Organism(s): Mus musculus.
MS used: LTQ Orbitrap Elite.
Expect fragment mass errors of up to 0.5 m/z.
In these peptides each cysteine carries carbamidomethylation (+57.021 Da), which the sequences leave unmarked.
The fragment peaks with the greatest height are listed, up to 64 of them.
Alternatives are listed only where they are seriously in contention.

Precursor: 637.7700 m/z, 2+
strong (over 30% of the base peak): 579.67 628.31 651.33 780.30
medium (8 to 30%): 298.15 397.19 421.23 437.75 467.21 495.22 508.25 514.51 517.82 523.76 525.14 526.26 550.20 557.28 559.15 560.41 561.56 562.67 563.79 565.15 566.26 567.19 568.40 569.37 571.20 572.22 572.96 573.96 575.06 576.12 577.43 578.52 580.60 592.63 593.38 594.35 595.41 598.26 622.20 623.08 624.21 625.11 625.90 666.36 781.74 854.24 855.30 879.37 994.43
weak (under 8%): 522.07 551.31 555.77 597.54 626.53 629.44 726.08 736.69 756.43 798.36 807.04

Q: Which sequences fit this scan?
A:
#1 S[Phospho]IDVETEVM[Oxidation]R	very high, 99%

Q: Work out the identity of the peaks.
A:
y3 421.23
y4 550.20
y5 651.33
y6 780.30
y7 879.37
y8 994.43
b4 495.22
b5 624.21
b7 854.24
b3-H3PO4 298.15
b4-H3PO4 397.19
b5-H3PO4 526.26
b7-H3PO4 756.43
b8-H3PO4 855.30
a4 467.21
p-H2O 2+ 628.31
y4 13C 551.31

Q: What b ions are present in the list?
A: b4, b5 and b7.